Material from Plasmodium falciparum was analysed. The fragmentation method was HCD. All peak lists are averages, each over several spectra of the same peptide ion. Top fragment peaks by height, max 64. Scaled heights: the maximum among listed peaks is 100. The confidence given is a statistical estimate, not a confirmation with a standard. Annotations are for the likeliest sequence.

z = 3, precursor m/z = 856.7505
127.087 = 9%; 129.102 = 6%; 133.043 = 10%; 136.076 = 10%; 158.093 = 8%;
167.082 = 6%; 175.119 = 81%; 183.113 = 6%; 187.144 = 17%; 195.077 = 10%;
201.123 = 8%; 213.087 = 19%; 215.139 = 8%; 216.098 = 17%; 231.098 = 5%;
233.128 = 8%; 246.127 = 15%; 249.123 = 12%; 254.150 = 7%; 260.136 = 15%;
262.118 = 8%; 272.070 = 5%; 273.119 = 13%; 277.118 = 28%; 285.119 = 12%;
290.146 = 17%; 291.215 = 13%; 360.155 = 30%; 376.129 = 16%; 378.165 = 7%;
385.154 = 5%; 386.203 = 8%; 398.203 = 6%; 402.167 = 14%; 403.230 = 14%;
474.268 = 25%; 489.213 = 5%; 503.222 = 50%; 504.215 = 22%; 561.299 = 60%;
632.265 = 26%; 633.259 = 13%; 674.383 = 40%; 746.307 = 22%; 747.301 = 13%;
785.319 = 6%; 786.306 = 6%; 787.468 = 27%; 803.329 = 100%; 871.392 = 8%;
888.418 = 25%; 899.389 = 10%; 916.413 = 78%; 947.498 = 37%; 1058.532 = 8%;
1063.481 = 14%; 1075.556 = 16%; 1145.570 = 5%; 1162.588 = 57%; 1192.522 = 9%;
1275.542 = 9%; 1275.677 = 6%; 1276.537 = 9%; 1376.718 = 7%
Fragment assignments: immonium C(cam) = 133.04; y1-NH3 = 158.09; y1 = 175.12; int(IS-H2O) = 183.11; int(TI-CO) = 187.14; int(IS) = 201.12; int(ET-H2O) = 213.09; int(TI) = 215.14; int(SQ) = 216.10; int(ET) = 231.10; int(FE-CO) = 249.12; b1 = 260.14; y2-NH3 = 273.12; int(FE) = 277.12; y2 = 290.15; int(FET-H2O) = 360.16; int(SQC(cam)) = 376.13; int(FET) = 378.17; y3-NH3 = 386.20; y3 = 403.23; y4 = 474.27; int(ISQC(cam)) = 489.21; b3 = 503.22; y5 = 561.30; b4 = 632.27; b4 iso1 = 633.26; y6 = 674.38; b5 = 746.31; b5 iso1 = 747.30; b6-H2O = 785.32; b6-NH3 = 786.31; y7 = 787.47; b6 = 803.33; a7 = 888.42; b7-NH3 = 899.39; b7 = 916.41; y8 = 947.50; y9-NH3 = 1058.53; b8 = 1063.48; y9 = 1075.56; y10-NH3 = 1145.57; y10 = 1162.59; b9 = 1192.52; y11 = 1275.68; b10-NH3 = 1276.54; y12 = 1376.72
Best candidate: (itraq4)-DQDENGLFETISQC(cam)LLSALDR (confidence 99%)
Mods: an iTRAQ 4-plex tag on the N-terminus and carbamidomethylation on C14
Matched intensity: 85%